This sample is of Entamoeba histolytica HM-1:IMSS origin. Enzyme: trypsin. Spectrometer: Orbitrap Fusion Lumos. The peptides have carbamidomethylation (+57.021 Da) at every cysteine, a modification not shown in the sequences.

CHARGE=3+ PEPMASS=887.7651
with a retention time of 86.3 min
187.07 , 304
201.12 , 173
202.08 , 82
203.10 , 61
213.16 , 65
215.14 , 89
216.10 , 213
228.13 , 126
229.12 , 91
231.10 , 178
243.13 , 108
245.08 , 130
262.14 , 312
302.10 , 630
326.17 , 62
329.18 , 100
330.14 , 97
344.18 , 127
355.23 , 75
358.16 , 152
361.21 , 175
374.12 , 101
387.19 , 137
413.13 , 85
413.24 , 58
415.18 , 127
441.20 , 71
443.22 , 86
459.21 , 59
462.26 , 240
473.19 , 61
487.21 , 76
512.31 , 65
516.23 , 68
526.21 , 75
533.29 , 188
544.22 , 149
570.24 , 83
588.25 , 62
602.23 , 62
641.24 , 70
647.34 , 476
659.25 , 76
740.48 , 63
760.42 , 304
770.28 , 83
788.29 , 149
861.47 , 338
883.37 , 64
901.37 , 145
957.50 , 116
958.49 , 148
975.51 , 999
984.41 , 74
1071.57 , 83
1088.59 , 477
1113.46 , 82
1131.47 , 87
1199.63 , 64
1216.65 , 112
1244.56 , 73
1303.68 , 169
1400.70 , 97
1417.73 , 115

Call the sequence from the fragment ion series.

Precursor at m/z 887.7651 and 3+, hence neutral mass 2660.273 Da.

y ladder, starting at 19.018 for water plus a proton, read from the C-terminus:
y2 262.14: +243.12 = a gap that fits D + K, or R + S (order open)
y3 361.21: +99.07 = V
y4 462.26: +101.05 = T
y5 533.29: +71.03 = A
y6 647.34: +114.05 = N
y7 760.42: +113.08 = L/I
y8 861.47: +101.05 = T
y9 975.51: +114.04 = N
y10 1088.59: +113.08 = L/I
y11 1216.65: +128.06 = Q
y12 1303.68: +87.03 = S
y13 1417.73: +114.05 = N
What remains between the final y ion and the whole peptide (MH+)? 1243.55 = an unassigned stretch

b series, reading in from the N-terminus, initial value a proton (1.007):
b ion 187.07: +186.06 = a gap that fits W, or A + D, or E + G (order open)
b ion 302.10: +115.03 = D
b ion 415.18: +113.08 = L/I
b ion 544.22: +129.04 = E
b ion 659.25: +115.03 = D
b ion 788.29: +129.04 = E
b ion 901.37: +113.08 = L/I
b ion 1131.47: +230.10 = a gap that fits E + T, or M + V (order open)
b ion 1244.56: +113.09 = L/I

Sequence with mass gaps: [186.06]DLEDEL[230.10]LNSQLNTLNATV[243.12]. Leu and Ile weigh the same, so both are written L.

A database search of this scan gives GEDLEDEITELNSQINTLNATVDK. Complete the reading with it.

186.06: GE, 186.064 by calculation
230.10: TE, 230.090 by calculation
243.12: DK, 243.122 by calculation
Its calculated mass is 2660.266 Da, and the precursor gives 2660.273.

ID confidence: near certain
Fragment matches:
187.07 b2
201.12 int(TV)
202.08 int(NS)
203.10 int(TE-CO)
215.14 int(IT)
216.10 int(SQ)
228.13 int(LN)
229.12 int(DL)
231.10 int(TE)
243.13 int(LE)
245.08 int(ED)
262.14 y2
302.10 b3
329.18 int(SQI)
330.14 int(NSQ)
344.18 y3-NH3
358.16 int(EDL)
361.21 y3
374.12 int(EDE)
387.19 a4
415.18 b4
443.22 int(LNSQ)
459.21 int(DEIT)
462.26 y4
473.19 int(DLED)
487.21 int(EDLE)
516.23 a5
526.21 b5-H2O
533.29 y5
544.22 b5
641.24 b6-H2O
647.34 y6
659.25 b6
760.42 y7
770.28 b7-H2O
788.29 b7
861.47 y8
883.37 b8-H2O
901.37 b8
957.50 y9-H2O
958.49 y9-NH3
975.51 y9
984.41 b9-H2O
1071.57 y10-NH3
1088.59 y10
1113.46 b10-H2O
1131.47 b10
1199.63 y11-NH3
1216.65 y11
1244.56 b11
1303.68 y12
1400.70 y13-NH3
1417.73 y13